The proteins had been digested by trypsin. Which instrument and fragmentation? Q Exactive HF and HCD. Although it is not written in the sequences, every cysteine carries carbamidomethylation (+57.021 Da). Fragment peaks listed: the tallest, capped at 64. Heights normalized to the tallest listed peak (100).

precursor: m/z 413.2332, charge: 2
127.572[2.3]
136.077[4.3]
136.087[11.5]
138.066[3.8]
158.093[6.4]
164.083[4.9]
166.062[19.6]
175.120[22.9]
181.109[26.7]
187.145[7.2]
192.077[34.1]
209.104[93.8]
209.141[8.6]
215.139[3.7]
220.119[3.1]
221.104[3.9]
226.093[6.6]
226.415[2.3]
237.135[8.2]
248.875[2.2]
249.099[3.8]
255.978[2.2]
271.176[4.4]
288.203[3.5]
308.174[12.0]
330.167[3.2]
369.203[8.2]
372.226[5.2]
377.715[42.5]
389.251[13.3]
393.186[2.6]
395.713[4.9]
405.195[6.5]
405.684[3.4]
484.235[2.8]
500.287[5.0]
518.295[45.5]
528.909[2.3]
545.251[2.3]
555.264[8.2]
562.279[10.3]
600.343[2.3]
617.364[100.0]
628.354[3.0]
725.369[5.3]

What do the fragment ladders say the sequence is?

A neutral mass of 824.452 Da follows from the precursor at m/z 413.2332 with charge 2+.

y series, read from the C-terminus, starting from water plus a proton (19.018):
y1 175.120: +156.102 = R
y2 288.203: +113.083 = L/I
y3 389.251: +101.048 = T
y4 518.295: +129.044 = E
y5 617.364: +99.069 = V
What remains between the final y ion and the whole peptide (MH+)? 208.10 = possibly A + H (order not shown)

b ladder (N-terminus first), start = proton (1.007):
b2 209.104: +208.097 = possibly A + H (order not shown)
b3 308.174: +99.070 = V

That gives <208.097>VETLR; these steps do not settle the rest. Mass does not tell L from I, so L stands for either.

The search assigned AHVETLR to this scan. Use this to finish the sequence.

- AH: calculated 208.096, observed 208.097
The peptide's calculated mass is 824.450 Da.

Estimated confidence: 99%
Fragment ions: 617.364: y5; 209.104: b2; 518.295: y4; 377.715: y6++; 181.109: a2; 175.120: y1; 389.251: y3; 308.174: b3; 209.141: int. HV-CO; 369.203: y6-NH3++; 237.135: int. HV; 187.145: int. TL-CO; 158.093: y1-NH3; 372.226: y3-NH3; 500.287: y4-H2O; 271.176: y2-NH3; 215.139: int. TL; 288.203: y2; 330.167: int. VET; 600.343: y5-NH3